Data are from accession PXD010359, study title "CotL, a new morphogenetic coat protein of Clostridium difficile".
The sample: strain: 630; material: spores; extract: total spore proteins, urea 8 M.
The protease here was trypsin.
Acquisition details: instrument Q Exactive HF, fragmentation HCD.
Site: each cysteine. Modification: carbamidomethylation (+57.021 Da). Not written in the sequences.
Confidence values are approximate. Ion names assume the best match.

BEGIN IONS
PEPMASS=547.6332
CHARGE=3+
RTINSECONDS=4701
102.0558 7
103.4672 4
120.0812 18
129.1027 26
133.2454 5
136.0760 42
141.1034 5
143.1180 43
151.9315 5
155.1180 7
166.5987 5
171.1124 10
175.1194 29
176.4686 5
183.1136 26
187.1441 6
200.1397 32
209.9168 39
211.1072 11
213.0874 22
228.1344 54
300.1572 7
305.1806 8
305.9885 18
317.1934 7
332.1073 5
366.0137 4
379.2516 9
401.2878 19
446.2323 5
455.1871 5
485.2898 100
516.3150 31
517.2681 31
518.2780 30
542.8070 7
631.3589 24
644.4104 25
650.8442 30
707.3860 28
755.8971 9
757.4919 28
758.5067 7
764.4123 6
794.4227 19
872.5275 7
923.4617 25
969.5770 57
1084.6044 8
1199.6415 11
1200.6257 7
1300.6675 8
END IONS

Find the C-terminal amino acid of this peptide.
Arginine, symbol R.

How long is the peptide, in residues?
It has 14 residues.

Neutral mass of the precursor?
The value is 1639.878 Da, the product of (m/z − 1.00728) and 3.

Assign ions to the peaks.
175.1194,y(1)
200.1397,a(2)
211.1072,b(2)-NH3
213.0874,int DP
228.1344,b(2)
332.1073,int TDD
379.2516,y(6)²⁺
401.2878,y(3)
485.2898,y(8)²⁺
516.3150,y(4)
542.8070,y(9)²⁺
644.4104,y(5)
650.8442,y(11)²⁺
707.3860,y(12)²⁺
755.8971,y(13)-NH3²⁺
757.4919,y(6)
764.4123,y(13)²⁺
872.5275,y(7)
969.5770,y(8)
1084.6044,y(9)
1199.6415,y(10)
1300.6675,y(11)

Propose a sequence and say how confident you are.
INLTDDPDLKDILR
Confidence: 0.99

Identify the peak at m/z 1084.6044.
The peak at m/z 1084.6044 is the ion y(9), which here means the last 9 residues (DPDLKDILR), charge 1+.

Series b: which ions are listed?
b2.

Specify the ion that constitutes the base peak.
At m/z 485.2898: y(8)²⁺, corresponding to the last 8 residues (PDLKDILR), charge 2+.